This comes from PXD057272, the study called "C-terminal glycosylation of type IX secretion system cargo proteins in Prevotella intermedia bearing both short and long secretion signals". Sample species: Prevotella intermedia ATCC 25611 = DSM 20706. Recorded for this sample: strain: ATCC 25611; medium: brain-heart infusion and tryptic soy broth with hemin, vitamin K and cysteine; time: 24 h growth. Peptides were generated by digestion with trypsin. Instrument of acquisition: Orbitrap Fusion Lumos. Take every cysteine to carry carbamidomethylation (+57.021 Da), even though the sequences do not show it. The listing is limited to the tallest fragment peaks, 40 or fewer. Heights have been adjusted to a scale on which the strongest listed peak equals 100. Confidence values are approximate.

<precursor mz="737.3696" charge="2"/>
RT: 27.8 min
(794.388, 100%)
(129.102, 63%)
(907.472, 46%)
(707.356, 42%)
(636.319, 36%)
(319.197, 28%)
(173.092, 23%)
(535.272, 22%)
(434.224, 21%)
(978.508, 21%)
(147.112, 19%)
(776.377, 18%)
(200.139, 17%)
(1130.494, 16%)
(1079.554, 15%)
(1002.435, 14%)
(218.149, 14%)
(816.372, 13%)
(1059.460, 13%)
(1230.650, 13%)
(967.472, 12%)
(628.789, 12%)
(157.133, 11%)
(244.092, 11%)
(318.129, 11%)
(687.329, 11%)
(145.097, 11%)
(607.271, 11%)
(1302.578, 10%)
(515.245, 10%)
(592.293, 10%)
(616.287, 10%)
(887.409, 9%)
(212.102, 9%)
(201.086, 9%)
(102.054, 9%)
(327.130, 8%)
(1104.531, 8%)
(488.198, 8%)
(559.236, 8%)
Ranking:
  IANAHDFISQTEK - highly likely
Modifications: none | Chemical formula: C64H100N18O22 | Monoisotopic mass: 1472.7260 Da | Error: -0.9 ppm | Share of listed intensity explained: 18% | Cleavages seen: 4 of 12 | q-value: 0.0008 | Neutral mass: 1472.725 Da | Residues whose order the peaks leave open: I1-A4, D6-I8, S9-E12
Fragment matches:
(794.388, 100%) <?>
(129.102, 63%) <y1-H2O+>
(907.472, 46%) <?>
(707.356, 42%) <?>
(636.319, 36%) <?>
(319.197, 28%) <?>
(173.092, 23%) <?>
(535.272, 22%) <?>
(434.224, 21%) <?>
(978.508, 21%) <?>
(147.112, 19%) <y1+>
(776.377, 18%) <?>
(200.139, 17%) <?>
(1130.494, 16%) <?>
(1079.554, 15%) <?>
(1002.435, 14%) <?>
(218.149, 14%) <?>
(816.372, 13%) <?>
(1059.460, 13%) <?>
(1230.650, 13%) <?>
(967.472, 12%) <y8+>
(628.789, 12%) <?>
(157.133, 11%) <a2+>
(244.092, 11%) <?>
(318.129, 11%) <?>
(687.329, 11%) <?>
(145.097, 11%) <?>
(607.271, 11%) <?>
(1302.578, 10%) <?>
(515.245, 10%) <?>
(592.293, 10%) <y5+>
(616.287, 10%) <?>
(887.409, 9%) <?>
(212.102, 9%) <?>
(201.086, 9%) <?>
(102.054, 9%) <Imm-E>
(327.130, 8%) <?>
(1104.531, 8%) <y9+>
(488.198, 8%) <?>
(559.236, 8%) <?>